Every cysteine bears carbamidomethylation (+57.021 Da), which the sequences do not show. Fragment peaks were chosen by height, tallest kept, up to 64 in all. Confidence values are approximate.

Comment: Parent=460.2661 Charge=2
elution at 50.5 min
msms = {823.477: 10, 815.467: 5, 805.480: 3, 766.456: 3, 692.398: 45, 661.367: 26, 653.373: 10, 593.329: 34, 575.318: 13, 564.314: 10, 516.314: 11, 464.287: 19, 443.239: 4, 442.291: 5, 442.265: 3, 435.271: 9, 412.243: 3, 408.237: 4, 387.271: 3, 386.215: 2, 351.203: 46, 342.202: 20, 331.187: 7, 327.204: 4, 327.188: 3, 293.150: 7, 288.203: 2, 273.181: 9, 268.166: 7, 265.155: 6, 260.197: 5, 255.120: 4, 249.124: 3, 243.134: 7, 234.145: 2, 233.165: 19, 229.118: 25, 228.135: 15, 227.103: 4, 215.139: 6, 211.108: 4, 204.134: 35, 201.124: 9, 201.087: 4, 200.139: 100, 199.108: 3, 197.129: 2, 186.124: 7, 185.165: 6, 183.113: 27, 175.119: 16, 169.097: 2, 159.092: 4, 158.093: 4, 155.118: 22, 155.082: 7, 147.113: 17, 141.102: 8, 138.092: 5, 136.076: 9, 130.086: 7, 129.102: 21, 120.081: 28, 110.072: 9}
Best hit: NLVELFGK
How sure: firm
Modifications: none | Molecular formula: C43H70N10O12 | Calculated mass: 918.5175 Da | Mass error: +0.2 ppm | Cleavages seen: 7 of 7 | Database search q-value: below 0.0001 | Species: Homo sapiens | Precursor neutral mass: 918.518 Da
Peak labels:
147.113 → y1+
204.134 → y2+
351.203 → y3+
464.287 → y4+
593.329 → y5+
692.398 → y6+
805.480 → y7+
228.135 → b2+
327.204 → b3+
129.102 → y1-H2O+
130.086 → y1-NH3+
186.124 → y2-H2O+
575.318 → y5-H2O+
211.108 → b2-NH3+
200.139 → a2+
201.124 → int VE-CO
215.139 → int EL-CO
229.118 → int VE
243.134 → int EL
342.202 → int LVE
120.081 → imm(F)

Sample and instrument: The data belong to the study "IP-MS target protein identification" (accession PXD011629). Proteolysis was carried out with trypsin. Ions fragmented via HCD.